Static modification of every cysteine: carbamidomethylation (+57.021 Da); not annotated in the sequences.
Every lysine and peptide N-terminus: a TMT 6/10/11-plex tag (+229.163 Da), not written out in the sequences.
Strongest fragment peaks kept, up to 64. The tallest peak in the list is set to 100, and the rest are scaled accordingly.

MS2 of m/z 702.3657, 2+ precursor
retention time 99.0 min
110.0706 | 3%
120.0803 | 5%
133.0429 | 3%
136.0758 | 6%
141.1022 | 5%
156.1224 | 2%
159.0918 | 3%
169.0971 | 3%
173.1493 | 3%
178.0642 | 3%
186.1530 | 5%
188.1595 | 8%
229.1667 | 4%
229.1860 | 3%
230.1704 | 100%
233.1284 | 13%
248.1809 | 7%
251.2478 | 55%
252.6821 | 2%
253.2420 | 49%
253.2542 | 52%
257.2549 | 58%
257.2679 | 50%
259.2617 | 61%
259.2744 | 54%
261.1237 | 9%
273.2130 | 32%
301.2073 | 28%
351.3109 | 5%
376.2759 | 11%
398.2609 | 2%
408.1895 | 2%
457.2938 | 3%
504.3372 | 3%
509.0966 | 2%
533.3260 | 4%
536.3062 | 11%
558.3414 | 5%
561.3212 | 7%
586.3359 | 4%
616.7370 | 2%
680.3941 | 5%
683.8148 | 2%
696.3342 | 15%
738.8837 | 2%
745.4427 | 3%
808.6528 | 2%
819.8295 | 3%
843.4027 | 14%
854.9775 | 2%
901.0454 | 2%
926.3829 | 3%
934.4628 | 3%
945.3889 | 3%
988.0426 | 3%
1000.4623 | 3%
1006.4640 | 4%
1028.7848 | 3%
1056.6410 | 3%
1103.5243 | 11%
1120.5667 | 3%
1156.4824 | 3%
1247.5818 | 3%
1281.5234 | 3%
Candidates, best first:
1. APYFCCK (high)
PTMs: only the fixed ones
Elemental formula: C58[13C]8H100N12[15N]2O15S2
Calculated monoisotopic mass: 1402.7143 Da
Precursor error: +1.8 ppm
Share of listed intensity explained: 32%
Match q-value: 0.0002
From protein: Tetraspanin (MGAL_10B002693, A0A8B6F9W7)
Residues: 197-203
Observed mass: 1402.717 Da
Interpreted peaks:
110.0706 | 3% "?"
120.0803 | 5% "imm. F"
133.0429 | 3% "imm. C(cam)"
136.0758 | 6% "imm. Y"
141.1022 | 5% "?"
156.1224 | 2% "?"
159.0918 | 3% "?"
169.0971 | 3% "?"
173.1493 | 3% "?"
178.0642 | 3% "?"
186.1530 | 5% "?"
188.1595 | 8% "?"
229.1667 | 4% "?"
229.1860 | 3% "?"
230.1704 | 100% "cleaved tag"
233.1284 | 13% "?"
248.1809 | 7% "?"
251.2478 | 55% "?"
252.6821 | 2% "?"
253.2420 | 49% "?"
253.2542 | 52% "?"
257.2549 | 58% "?"
257.2679 | 50% "?"
259.2617 | 61% "?"
259.2744 | 54% "?"
261.1237 | 9% "?"
273.2130 | 32% "a1"
301.2073 | 28% "b1"
351.3109 | 5% "?"
376.2759 | 11% "y1"
398.2609 | 2% "b2"
408.1895 | 2% "?"
457.2938 | 3% "?"
504.3372 | 3% "?"
509.0966 | 2% "?"
533.3260 | 4% "a3"
536.3062 | 11% "y2"
558.3414 | 5% "?"
561.3212 | 7% "b3"
586.3359 | 4% "?"
616.7370 | 2% "?"
680.3941 | 5% "?"
683.8148 | 2% "?"
696.3342 | 15% "y3"
738.8837 | 2% "?"
745.4427 | 3% "?"
808.6528 | 2% "?"
819.8295 | 3% "?"
843.4027 | 14% "y4"
854.9775 | 2% "?"
901.0454 | 2% "?"
926.3829 | 3% "?"
934.4628 | 3% "?"
945.3889 | 3% "?"
988.0426 | 3% "?"
1000.4623 | 3% "?"
1006.4640 | 4% "y5"
1028.7848 | 3% "?"
1056.6410 | 3% "?"
1103.5243 | 11% "y6"
1120.5667 | 3% "?"
1156.4824 | 3% "?"
1247.5818 | 3% "?"
1281.5234 | 3% "?"

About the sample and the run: The specimen is from Mytilus galloprovincialis. Experimental condition: material: oocytes; multiplexed conditions: seawater control, DMSO 1.5 M, ethylene glycol 1.5 M, each cryoprotectant with flash freezing or monitored slow freezing; fraction: 6. The peptides result from digestion with trypsin. The instrument used was LTQ Orbitrap Elite.